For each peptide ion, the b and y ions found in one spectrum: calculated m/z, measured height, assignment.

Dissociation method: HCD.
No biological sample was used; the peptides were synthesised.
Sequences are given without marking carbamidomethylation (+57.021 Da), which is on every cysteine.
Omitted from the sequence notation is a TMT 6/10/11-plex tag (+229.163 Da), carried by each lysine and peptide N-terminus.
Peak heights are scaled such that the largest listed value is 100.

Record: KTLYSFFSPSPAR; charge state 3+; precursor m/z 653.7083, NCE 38
- 175.119[80] [y1]
- 246.156[2] [y2]
- 264.150[11] [y5++]
- 294.218[24] [b1++]
- 307.666[3] [y6++]
- 343.209[26] [y3]
- 344.742[69] [b2++]
- 401.284[100] [b3++]
- 430.241[9] [y4]
- 482.815[65] [b4++]
- 526.331[95] [b5++]
- 527.294[53] [y5]
- 587.428[9] [b1]
- 599.865[62] [b6++]
- 614.326[47] [y6]
- 673.400[36] [b7++]
- 688.476[6] [b2]
- 716.916[36] [b8++]
- 761.394[32] [y7]
- 801.560[5] [b3]
- 808.958[9] [b10++]
- 893.003[5] [b12++]
- 908.462[15] [y8]
- 964.623[5] [b4]
- 995.495[27] [y9]
- 1051.655[7] [b5]
- 1158.558[18] [y10]
- 1198.724[4] [b6]
- 1271.642[4] [y11]
- 1345.792[2] [b7]
- 1372.690[6] [y12]
- 1432.824[2] [b8]

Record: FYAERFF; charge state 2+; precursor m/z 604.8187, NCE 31
- 166.086[31] [y1]
- 313.155[22] [y2]
- 377.239[40] [b1]
- 448.745[100] [b5++]
- 469.256[30] [y3]
- 522.279[15] [b6++]
- 540.302[36] [b2]
- 598.298[7] [y4]
- 611.339[52] [b3]
- 669.336[16] [y5]
- 740.382[60] [b4]
- 832.399[52] [y6]

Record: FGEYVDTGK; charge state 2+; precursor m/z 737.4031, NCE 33
- 376.276[18] [y1]
- 377.239[38] [b1]
- 433.297[27] [y2]
- 434.260[14] [b2]
- 534.345[100] [y3]
- 563.303[53] [b3]
- 649.372[37] [y4]
- 726.366[35] [b4]
- 748.440[21] [y5]
- 825.434[18] [b5]
- 911.504[20] [y6]
- 940.461[51] [b6]
- 1040.546[4] [y7]
- 1041.509[7] [b7]
- 1097.568[18] [y8]

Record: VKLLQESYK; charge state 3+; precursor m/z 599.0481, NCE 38
- 329.239[30] [b1]
- 343.752[52] [b2++]
- 376.276[57] [y1]
- 400.294[100] [b3++]
- 456.836[87] [b4++]
- 520.865[74] [b5++]
- 539.339[30] [y2]
- 585.387[48] [b6++]
- 626.371[61] [y3]
- 628.903[26] [b7++]
- 686.497[13] [b2]
- 710.434[4] [b8++]
- 733.953[30] [y8++]
- 755.414[39] [y4]
- 799.581[9] [b3]
- 883.472[30] [y5]
- 912.665[9] [b4]
- 996.556[13] [y6]
- 1040.723[4] [b5]
- 1109.640[9] [y7]
- 1169.766[4] [b6]

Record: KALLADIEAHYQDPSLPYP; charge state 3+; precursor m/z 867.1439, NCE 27
- 116.071[20] [y1]
- 279.134[9] [y2]
- 376.187[47] [y3]
- 489.271[6] [y4]
- 535.852[6] [b6++]
- 760.964[11] [b10++]
- 842.495[13] [b11++]
- 906.525[12] [b12++]
- 964.038[68] [b13++]
- 1056.080[21] [b15++]
- 1112.623[100] [b16++]
- 1242.681[16] [b18++]

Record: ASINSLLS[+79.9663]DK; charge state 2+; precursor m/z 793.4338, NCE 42
- 301.207[43] [b1]
- 376.276[100] [y1]
- 388.239[66] [b2]
- 491.303[10] [y2]
- 501.323[28] [b3]
- 615.366[45] [b4]
- 702.398[45] [b5]
- 815.482[24] [b6]
- 928.567[8] [b7]

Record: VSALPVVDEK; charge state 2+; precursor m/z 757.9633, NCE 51
- 329.239[53] [b1]
- 376.276[12] [y1]
- 416.271[100] [b2]
- 487.308[46] [b3]
- 505.318[11] [y2]
- 600.392[12] [b4]
- 620.345[3] [y3]
- 697.445[1] [b5]
- 719.414[2] [y4]